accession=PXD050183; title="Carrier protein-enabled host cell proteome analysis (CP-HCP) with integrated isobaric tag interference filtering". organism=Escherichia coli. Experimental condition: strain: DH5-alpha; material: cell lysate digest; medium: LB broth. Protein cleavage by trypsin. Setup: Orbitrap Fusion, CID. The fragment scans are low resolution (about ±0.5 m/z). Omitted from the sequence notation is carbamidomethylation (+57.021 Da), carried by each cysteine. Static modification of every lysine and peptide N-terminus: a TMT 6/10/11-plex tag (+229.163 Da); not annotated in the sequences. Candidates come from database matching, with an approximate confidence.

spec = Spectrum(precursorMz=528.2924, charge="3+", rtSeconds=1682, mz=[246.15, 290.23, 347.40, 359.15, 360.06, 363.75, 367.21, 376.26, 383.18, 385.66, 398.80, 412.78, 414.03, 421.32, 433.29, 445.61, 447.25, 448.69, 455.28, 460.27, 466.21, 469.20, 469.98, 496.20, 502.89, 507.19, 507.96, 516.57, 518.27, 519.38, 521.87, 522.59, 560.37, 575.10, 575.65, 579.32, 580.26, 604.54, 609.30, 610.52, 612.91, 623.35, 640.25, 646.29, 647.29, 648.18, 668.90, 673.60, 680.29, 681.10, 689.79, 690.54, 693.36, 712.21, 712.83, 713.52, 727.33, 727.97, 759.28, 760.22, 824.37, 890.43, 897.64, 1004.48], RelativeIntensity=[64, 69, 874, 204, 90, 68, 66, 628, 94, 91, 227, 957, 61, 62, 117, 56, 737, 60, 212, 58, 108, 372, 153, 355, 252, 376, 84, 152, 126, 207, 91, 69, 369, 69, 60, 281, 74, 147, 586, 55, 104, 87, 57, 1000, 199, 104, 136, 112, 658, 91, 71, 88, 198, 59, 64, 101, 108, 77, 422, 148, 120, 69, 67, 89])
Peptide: HVINMLDGDALR
Conf.: almost certain
Molecular formula: C65[13C]4H116N19[15N]O20S
Monoisotopic mass: 1581.8500 Da
Precursor error: +3.4 ppm
Explained intensity: 49%
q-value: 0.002
From protein: Formate-dependent phosphoribosylglycinamide formyltransferase (purT, Q8XCJ9)
Position in protein: 57-68
Measured neutral mass: 1581.855 Da
Peak identities: 646.29 y(6); 412.78 b(5)++; 347.40 b(4)++; 609.30 y(11)++; 759.28 y(7); 469.20 b(6)++; 579.32 b(3); 502.89 y(9)++; 359.15 y(3); 647.29 y(6) iso1; 693.36 b(4); 760.22 y(7) iso1; 518.27 b(7)-NH3++ or b(7)-H2O++; 824.37 b(5); 466.21 b(2); 612.91 b(9)++; 1004.48 y(9); 580.26 b(3) iso1; 290.23 b(3)++; 890.43 y(8); 367.21 b(1); 460.27 b(6)-H2O++; 445.61 y(8)++